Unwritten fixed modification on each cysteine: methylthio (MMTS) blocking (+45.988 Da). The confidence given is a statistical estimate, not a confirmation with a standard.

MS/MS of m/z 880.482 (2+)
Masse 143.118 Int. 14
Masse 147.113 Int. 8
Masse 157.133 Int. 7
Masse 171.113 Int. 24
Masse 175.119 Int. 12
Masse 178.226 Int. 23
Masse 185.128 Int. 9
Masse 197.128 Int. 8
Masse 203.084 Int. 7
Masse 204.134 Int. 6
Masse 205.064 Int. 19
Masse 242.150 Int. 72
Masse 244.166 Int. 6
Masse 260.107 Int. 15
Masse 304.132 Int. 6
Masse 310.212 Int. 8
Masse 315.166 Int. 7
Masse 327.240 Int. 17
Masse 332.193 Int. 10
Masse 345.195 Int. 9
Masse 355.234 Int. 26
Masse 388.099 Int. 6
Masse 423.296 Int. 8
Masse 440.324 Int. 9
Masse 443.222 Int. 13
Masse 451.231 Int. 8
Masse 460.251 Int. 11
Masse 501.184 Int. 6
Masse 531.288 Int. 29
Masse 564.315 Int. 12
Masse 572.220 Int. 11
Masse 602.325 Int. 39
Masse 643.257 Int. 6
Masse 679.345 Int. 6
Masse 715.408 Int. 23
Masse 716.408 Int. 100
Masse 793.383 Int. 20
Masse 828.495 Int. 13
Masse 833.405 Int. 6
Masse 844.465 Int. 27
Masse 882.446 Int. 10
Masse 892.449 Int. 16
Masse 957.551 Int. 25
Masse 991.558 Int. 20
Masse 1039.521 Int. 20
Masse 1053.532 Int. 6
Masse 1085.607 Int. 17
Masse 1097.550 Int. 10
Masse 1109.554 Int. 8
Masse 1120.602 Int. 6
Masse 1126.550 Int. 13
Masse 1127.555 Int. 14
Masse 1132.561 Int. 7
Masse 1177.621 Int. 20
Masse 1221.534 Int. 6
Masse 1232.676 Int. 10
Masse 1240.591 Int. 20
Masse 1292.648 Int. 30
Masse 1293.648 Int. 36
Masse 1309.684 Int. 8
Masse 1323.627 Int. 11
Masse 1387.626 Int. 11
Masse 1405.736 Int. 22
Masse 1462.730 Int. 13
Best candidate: GLALLN(+0.98)GEYLLAAQQGK
Match confidence: 99%
Could also be: nothing close
Modifications: deamidation on N6
Elemental formula: C79H130N20O25
Calculated mass: 1758.9516 Da
Intensity explained: 44%
Bonds covered: 15 of 16
Protein match: WD repeat-containing protein 18 (Wdr18, Q4VBE8)
Taxon: Mus musculus
Precursor neutral mass: 1758.949 Da
Order not shown by the fragments: G1-L2
Assignments: 143.118 a2+ | 147.113 y1+ | 171.113 b2+ | 204.134 y2+ | 242.150 b3+ | 315.166 y3-NH3+ | 327.240 a4+ | 332.193 y3+ | 355.234 b4+ | 443.222 y4-NH3+ | 460.251 y4+ | 531.288 y5+ | 602.325 y6+ | 715.408 y7+ | 828.495 y8+ | 991.558 y9+ | 1120.602 y10+ | 1177.621 y11+ | 1292.648 y12+ | 1293.648 y12+ isotope | 1405.736 y13+

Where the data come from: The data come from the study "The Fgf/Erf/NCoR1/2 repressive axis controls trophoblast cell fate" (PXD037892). Species sampled: Mus musculus. Anti-FLAG M2 co-immunoprecipitation from nuclear extracts of Tbl1x-3xFlag trophoblast stem cells; on-bead trypsin/LysC digestion; nano RSLC coupled to Orbitrap Fusion Lumos or Q Exactive HF. Recorded for this sample: strain: TSGFP trophoblast stem cell line; material: trophoblast stem cells; genotype: Tbl1x-3xFlag overexpression; treatment: PD0325901; dose: 3 µM; extract: anti-FLAG co-immunoprecipitation of nuclear extract, on-bead digest; method: Orbitrap Fusion Lumos. Proteolysis was carried out with trypsin. Which fragmentation method? HCD.